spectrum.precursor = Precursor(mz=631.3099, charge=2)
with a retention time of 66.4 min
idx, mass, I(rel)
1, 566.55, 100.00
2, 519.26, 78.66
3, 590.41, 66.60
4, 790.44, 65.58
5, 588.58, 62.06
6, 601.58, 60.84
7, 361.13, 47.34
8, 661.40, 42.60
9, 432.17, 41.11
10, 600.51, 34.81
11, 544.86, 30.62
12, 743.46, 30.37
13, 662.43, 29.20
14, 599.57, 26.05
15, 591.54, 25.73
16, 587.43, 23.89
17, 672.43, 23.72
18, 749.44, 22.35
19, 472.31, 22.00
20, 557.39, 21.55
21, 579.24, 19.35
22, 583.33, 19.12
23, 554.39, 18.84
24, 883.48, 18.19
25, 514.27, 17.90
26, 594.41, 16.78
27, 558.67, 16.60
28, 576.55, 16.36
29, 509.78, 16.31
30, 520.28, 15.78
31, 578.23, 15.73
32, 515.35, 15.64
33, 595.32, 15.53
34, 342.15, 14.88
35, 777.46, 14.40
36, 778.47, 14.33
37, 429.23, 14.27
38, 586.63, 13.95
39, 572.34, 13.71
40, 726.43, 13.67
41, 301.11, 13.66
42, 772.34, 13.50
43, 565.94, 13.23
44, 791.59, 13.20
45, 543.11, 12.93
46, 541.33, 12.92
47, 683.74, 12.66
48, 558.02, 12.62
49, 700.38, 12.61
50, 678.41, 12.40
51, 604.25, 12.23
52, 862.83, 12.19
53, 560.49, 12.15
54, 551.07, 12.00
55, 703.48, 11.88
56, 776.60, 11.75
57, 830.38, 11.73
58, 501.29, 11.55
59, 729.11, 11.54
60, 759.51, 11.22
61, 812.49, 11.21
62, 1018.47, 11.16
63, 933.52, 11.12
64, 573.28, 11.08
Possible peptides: {"GSLGK[+43.0058]DAASAGER": "85%"}
Mods: carbamylation on K5
Explained intensity: 36%
Backbone bonds with an ion: 6 of 12
Observed mass: 1260.605 Da
Peak identities: y3 = 361.13, y4 = 432.17, y5-H2O = 501.29, y5 = 519.26, y5 13C = 520.28, b6-H2O = 583.33, y6 = 590.41, y6 13C = 591.54, b6 = 601.58, y7 = 661.40, b7 = 672.43, b8-NH3 = 726.43, b8 = 743.46, y8 = 776.60, b9-H2O = 812.49, b9 = 830.38, b10-H2O = 883.48

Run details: The study's record names Triticum aestivum and [Pennisetum] glaucum subsp. monodii. The sample: extract: total protein, SDS-PAGE pre-fractionated, in-gel tryptic digest. The enzyme used for digestion was trypsin. Fragmentation: CID; instrument: LTQ Orbitrap Elite. Expect fragment mass errors of up to 0.5 m/z.